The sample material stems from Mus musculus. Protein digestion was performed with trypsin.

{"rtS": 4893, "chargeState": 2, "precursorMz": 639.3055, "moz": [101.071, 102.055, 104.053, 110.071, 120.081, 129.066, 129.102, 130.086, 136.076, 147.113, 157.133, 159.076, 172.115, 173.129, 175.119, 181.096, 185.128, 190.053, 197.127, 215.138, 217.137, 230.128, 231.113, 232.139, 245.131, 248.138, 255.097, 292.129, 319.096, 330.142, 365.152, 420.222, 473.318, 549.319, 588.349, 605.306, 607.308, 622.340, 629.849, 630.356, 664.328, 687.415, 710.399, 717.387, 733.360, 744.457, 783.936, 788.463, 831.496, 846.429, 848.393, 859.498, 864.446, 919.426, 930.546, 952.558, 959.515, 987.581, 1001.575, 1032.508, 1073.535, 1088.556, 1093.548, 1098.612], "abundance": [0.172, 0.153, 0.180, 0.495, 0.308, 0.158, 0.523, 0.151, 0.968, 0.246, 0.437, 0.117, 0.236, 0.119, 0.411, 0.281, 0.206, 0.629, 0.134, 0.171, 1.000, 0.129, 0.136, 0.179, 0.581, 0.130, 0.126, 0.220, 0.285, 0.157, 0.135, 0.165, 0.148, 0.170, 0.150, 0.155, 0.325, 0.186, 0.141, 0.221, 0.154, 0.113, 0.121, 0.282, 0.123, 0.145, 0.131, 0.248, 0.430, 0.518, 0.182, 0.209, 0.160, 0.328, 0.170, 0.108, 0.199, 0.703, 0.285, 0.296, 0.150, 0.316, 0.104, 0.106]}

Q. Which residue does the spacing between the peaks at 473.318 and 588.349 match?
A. Delta = 115.031; match: aspartate (D) (residue mass 115.027).

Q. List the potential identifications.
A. [+42.0106]-M[+15.9949]ELEEDLKGR 99%

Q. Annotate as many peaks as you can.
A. 190.053 is b1, 846.429 is y7, 175.119 is y1, 607.308 is precursor-CH4SO++, 1088.556 is y9, 319.096 is b2, 717.387 is y6, 959.515 is y8, 104.053 is imm(M), 232.139 is y2, 102.055 is imm(E), 588.349 is y5, 473.318 is y4, 255.097 is b2-CH4SO

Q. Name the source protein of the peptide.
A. ATP-dependent translocase ABCB1 (Abcb1a, P21447), residues 1 to 10.

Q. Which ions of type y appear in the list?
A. y1, y2, y4, y5, y6, y7, y8 and y9.

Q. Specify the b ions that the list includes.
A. b1 and b2.